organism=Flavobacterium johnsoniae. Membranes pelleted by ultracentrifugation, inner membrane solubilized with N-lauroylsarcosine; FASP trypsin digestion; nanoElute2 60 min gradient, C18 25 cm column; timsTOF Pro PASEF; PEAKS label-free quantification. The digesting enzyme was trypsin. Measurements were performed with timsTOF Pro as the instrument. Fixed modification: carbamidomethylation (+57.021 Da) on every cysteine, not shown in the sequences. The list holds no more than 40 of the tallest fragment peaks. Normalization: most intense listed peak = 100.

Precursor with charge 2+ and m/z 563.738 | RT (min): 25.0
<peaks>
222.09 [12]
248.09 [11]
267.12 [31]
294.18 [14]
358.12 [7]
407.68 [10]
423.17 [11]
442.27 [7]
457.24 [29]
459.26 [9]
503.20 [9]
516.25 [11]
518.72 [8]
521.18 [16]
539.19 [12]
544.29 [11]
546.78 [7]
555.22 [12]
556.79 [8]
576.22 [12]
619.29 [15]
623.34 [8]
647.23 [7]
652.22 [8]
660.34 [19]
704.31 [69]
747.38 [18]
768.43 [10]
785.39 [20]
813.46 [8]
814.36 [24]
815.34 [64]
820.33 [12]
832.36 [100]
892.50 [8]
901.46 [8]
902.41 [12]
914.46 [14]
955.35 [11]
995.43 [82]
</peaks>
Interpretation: MYQCSYFK
Chance of being right: 0.99
Formula: C51H71N11O14S2 | Theoretical neutral mass: 1125.4623 Da | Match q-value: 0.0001 | Precursor neutral mass: 1125.461 Da
Fragment matches: 294.18: y2 | 457.24: y3 | 704.31: y5 | 832.36: y6 | 995.43: y7 | 423.17: b3 | 814.36: y6-H2O | 815.34: y6-NH3 | 407.68: y6-H2O++ | 652.22: b5-H2O | 267.12: a2 | 555.22: p-NH3++ | 539.19: int. YQCS